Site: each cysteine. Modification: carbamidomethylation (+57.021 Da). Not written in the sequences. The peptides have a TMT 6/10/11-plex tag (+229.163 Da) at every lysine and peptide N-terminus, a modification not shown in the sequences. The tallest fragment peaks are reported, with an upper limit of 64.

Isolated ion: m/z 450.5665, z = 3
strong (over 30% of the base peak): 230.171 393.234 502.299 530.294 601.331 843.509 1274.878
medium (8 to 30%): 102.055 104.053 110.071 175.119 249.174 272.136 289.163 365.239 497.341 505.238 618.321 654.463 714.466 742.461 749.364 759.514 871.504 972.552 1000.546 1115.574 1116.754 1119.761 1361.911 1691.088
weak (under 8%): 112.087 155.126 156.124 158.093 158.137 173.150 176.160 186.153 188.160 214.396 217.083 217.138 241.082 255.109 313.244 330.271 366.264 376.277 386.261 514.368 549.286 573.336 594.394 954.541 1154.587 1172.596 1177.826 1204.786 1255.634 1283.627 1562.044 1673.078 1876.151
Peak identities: 175.119: y1, 289.163: y2, 505.238: y4, 618.321: y5, 749.364: y6, 393.234: b1, 530.294: b2, 601.331: b3, 158.093: y1-NH3, 272.136: y2-NH3, 365.239: a1, 502.299: a2, 573.336: a3, 102.055: Imm-E, 104.053: Imm-M, 110.071: Imm-H, 112.087: Imm-R-NH3, 230.171: tag ion
Peptide candidates:
1) YHAMISENR	very high, 99%
Modifications: only the fixed ones; Formula: C55[13C]4H93N16[15N]O17S; Monoisotopic mass: 1348.6761 Da; Error: +1.2 ppm; Backbone bonds with an ion: 7 of 8; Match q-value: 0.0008; Taxon: Homo sapiens; Order taken from the database: S6-E7

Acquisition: The analysed material came from Homo sapiens. Conditions of this sample: strain: iPSC line with NKX2-1 GFP and SFTPC tdTomato reporters; material: iPSC-derived alveolar epithelial type 2 cells; genotype: doxycycline-inducible KRAS G12D in AAVS1; extract: whole proteome; tmt mix: doxycycline vs vehicle. Cleavage enzyme: trypsin. MS/MS acquired on Q Exactive HF-X. These are deconvoluted peaks, so an ion of higher charge, the precursor included, can appear at its 1+ m/z.